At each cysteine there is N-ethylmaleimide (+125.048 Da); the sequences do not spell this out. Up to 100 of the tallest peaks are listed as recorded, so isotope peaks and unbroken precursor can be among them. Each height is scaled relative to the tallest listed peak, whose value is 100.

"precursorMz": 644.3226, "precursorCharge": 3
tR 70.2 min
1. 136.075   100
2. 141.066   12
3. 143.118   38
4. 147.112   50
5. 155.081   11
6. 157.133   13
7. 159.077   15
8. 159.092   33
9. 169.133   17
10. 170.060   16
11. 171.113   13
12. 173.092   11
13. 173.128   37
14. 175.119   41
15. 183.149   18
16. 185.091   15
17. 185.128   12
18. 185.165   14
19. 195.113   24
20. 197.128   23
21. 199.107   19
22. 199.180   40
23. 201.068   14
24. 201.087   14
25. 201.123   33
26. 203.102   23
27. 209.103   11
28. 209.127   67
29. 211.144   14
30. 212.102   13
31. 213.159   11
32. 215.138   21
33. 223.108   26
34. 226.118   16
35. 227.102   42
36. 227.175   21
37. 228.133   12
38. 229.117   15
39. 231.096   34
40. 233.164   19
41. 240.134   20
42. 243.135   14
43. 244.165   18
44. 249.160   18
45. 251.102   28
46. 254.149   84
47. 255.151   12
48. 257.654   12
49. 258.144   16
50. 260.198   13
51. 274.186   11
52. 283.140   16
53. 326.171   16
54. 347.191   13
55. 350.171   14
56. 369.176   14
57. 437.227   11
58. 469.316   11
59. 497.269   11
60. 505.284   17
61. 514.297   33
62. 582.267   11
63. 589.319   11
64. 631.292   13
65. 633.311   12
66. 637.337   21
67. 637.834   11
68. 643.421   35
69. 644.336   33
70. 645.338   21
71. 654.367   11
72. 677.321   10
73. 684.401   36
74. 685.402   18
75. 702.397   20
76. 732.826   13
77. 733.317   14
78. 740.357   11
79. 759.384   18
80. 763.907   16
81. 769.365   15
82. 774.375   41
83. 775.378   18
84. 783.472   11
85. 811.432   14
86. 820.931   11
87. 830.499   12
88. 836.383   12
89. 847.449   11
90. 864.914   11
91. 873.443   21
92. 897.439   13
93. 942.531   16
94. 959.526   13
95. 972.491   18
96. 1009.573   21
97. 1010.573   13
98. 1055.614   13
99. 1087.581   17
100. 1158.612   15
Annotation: y1+ +R = 175.119, y3++ +LE = 209.127, y4+ +P = 514.297, y4++ = 257.654, y8+ = 972.491, b2+ +SY = 251.102, b3+ +V = 350.171, y4-NH3+ = 497.269, a2+ = 223.108, immonium Y = 136.075
Proposed peptide: SYVMPNAPVDETLPLER
Reliability: fairly confident, 90%
Mods: none
Mass error: -2.4 ppm
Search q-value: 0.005
From protein: Endonuclease (Endog, A6JTV7)
Residues: 243-259
Precursor neutral mass: 1929.946 Da

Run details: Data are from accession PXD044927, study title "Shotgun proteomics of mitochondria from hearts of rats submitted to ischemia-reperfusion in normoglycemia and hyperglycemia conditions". Material from Rattus norvegicus was analysed. Sample details: material: cardiac mitochondria; treatment: ex vivo ischemia-reperfusion; medium: hyperglycemic Krebs-Henseleit buffer. For digestion, trypsin was used. Mass spectrometer: Q Exactive HF.